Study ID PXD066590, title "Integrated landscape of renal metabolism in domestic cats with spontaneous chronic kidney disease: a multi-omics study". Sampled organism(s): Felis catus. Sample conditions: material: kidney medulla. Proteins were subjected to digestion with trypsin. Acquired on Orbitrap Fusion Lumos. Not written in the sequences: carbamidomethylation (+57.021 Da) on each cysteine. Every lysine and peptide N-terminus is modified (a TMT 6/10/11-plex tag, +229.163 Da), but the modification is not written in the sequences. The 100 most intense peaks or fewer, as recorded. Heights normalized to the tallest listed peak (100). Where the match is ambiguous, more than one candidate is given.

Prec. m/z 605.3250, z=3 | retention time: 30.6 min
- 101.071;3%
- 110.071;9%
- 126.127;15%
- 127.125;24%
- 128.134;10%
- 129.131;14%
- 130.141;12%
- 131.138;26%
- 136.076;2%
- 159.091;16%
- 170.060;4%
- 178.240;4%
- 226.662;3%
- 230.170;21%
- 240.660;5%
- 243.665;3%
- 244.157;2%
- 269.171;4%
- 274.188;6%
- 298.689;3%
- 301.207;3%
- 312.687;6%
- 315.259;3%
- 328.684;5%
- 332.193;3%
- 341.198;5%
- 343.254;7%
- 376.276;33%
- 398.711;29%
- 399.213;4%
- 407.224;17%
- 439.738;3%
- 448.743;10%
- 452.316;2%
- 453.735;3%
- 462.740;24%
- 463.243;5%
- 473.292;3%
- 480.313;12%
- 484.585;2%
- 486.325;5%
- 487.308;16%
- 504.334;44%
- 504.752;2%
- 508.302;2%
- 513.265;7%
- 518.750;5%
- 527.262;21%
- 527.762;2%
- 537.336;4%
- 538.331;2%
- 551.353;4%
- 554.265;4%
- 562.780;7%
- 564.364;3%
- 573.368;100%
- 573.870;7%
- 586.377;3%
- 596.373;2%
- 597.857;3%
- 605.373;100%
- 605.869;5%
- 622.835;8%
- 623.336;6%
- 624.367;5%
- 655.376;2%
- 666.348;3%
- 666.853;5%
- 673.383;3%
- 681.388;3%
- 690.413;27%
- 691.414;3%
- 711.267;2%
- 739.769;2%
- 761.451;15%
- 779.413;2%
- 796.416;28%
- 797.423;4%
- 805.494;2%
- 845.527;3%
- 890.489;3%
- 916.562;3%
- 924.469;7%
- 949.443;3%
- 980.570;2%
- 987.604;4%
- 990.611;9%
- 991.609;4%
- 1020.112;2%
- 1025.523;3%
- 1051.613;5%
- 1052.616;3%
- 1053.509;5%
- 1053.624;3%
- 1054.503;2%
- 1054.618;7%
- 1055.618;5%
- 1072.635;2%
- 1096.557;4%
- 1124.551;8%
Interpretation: LHGSGDQEAWQK
Assignment confidence: 99%
Other contenders: none found
Mods: only the fixed ones; Precursor error: +0.4 ppm; Share of listed intensity explained: 57%; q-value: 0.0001; Taxon: Felis catus; Stretches of unproven order: none
Assignments: 101.071 [imm. Q] | 110.071 [imm. H] | 126.127 [tag reporter] | 127.125 [tag reporter] | 128.134 [tag reporter] | 129.131 [tag reporter] | 130.141 [tag reporter] | 131.138 [tag reporter] | 159.091 [imm. W] | 230.170 [tag ion] | 240.660 [b2(2+)] | 244.157 [y2-NH3(2+)] | 269.171 [b3(2+)] | 312.687 [b4(2+)] | 315.259 [a1] | 332.193 [b5-H2O(2+)] | 341.198 [b5(2+)] | 343.254 [b1] | 376.276 [y1] | 398.711 [b6(2+)] | 399.213 [b6(2+)+i] | 452.316 [a2] | 453.735 [b7-H2O(2+)] | 462.740 [b7(2+)] | 463.243 [b7(2+)+i] | 480.313 [b2] | 486.325 [y2-H2O] | 487.308 [y2-NH3] | 504.334 [y2] | 518.750 [b8-NH3(2+)] | 527.262 [b8(2+)] | 527.762 [b8(2+)+i] | 537.336 [b3] | 554.265 [b9-NH3(2+)] | 562.780 [b9(2+)] | 596.373 [a4] | 624.367 [b4] | 673.383 [y3-NH3] | 681.388 [b5] | 690.413 [y3] | 691.414 [y3+i] | 761.451 [y4] | 796.416 [b6] | 797.423 [b6+i] | 890.489 [y5] | 924.469 [b7] | 1025.523 [a8] | 1053.509 [b8] | 1054.503 [b8+i] | 1096.557 [a9] | 1124.551 [b9]